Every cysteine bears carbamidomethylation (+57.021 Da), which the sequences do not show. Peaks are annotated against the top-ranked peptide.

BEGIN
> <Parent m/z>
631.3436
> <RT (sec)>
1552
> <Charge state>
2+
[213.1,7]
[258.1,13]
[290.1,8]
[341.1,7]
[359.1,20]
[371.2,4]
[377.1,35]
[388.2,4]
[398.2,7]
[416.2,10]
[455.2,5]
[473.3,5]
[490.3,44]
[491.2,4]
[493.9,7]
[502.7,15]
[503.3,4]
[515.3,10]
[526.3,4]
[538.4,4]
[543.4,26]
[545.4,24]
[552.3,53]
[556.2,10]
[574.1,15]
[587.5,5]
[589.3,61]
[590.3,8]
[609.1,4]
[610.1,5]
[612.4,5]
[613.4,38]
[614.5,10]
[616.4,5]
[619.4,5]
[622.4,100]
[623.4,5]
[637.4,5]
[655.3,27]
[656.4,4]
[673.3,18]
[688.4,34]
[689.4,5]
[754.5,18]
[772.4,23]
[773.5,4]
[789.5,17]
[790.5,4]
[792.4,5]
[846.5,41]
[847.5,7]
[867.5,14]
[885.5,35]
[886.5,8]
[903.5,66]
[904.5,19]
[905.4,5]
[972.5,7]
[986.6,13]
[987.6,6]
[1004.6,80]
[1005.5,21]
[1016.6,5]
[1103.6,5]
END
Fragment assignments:
mz,ion
258.1,b3
290.1,y2
341.1,b4-H2O
359.1,b4
377.1,y3
388.2,a5
398.2,b5-H2O
416.2,b5
455.2,b6-H2O
490.3,y4
491.2,y4+i
502.7,y10(2+)
543.4,y11-H2O(2+)
552.3,y11(2+)
556.2,b7-H2O
589.3,y5
590.3,y5+i
622.4,prec-H2O(2+)
655.3,b8-H2O
656.4,b8-H2O+i
673.3,b8
688.4,y6
689.4,y6+i
754.5,b9-H2O
772.4,b9
773.5,b9+i
789.5,y7
790.5,y7+i
846.5,y8
847.5,y8+i
867.5,b10-H2O
885.5,b10
886.5,b10+i
903.5,y9
904.5,y9+i
972.5,b11
986.6,y10-H2O
987.6,y10-H2O+i
1004.6,y10
1005.5,y10+i
1103.6,y11
Putative peptide: SAVTGGTVVLSDR - almost certain
PTMs: none
Chemical formula: C52H92N16O20
Calculated monoisotopic mass: 1260.6674 Da
Mass error: +4.2 ppm
Matched intensity: 83%
Bonds covered: 10 of 12
Source protein: Potassium-transporting ATPase ATP-binding subunit (kdpB, P9WPU3)
Organism: Mycobacterium tuberculosis
Observed mass: 1260.673 Da

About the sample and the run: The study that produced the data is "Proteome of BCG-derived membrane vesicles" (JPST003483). Origin (species): Mycobacterium tuberculosis variant bovis BCG. Sample details: strain: BCG; material: membrane vesicles; extract: SDS-PAGE in-gel tryptic digest. Enzyme used for proteolysis: trypsin. Analysis was carried out on LTQ Orbitrap Velos Pro. Fragment m/z values are accurate only to about 0.5.